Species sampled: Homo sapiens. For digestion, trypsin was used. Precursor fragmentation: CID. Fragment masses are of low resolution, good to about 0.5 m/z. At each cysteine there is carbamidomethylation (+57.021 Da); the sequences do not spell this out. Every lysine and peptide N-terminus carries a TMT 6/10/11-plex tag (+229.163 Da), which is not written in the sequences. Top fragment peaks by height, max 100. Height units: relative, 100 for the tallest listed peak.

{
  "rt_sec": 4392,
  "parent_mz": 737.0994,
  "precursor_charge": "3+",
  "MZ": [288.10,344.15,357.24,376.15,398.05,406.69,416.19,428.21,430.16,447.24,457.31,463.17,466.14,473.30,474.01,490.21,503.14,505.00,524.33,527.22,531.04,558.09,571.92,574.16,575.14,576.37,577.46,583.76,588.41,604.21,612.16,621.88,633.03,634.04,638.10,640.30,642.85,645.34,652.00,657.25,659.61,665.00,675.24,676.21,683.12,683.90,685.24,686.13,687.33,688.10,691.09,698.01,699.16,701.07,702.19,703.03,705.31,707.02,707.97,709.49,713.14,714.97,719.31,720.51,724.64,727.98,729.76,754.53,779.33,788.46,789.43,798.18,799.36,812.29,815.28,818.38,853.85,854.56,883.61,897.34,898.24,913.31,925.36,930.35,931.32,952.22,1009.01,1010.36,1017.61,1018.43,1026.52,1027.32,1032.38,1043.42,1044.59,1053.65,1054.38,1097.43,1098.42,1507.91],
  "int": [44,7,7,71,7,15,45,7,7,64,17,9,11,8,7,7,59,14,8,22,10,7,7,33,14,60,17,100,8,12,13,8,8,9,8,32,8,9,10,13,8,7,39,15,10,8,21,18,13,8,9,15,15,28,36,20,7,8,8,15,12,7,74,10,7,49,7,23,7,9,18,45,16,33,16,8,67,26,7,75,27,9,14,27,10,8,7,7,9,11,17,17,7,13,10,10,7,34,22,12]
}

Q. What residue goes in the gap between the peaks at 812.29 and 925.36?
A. The observed gap, 113.07, agrees with the residue mass of leucine or isoleucine (L/I), 113.08.

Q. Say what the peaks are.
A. 288.10 [y2], 416.19 [y3], 503.14 [y4], 574.16 [y5], 702.19 [y6], 815.28 [y7], 930.35 [y8], 1043.42 [y9], 642.85 [y11++], 699.16 [y12++], 713.14 [b5], 812.29 [b6], 925.36 [b7], 583.76 [b9++], 640.30 [b10++], 698.01 [b11++], 1507.91 [b12], 754.53 [b12++], 818.38 [b13++], 853.85 [b14++], 897.34 [b15++], 1018.43 [b17++], 398.05 [y3-H2O], 913.31 [y8-NH3], 1009.01 [b17-H2O++], 685.24 [y6-NH3 or a5], 575.14 [y5 iso1], 703.03 [y6 iso1], 931.32 [y8 iso1], 1044.59 [y9 iso1]

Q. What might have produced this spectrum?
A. ALANNVLQLLDIQASQLR
Assignment confidence: 99%

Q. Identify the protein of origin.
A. Abl interactor 1 (ABI1, Q8IZP0), residues 67 to 84.

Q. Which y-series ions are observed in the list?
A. y2, y3, y4, y5, y6, y7, y8, y9, y11 and y12.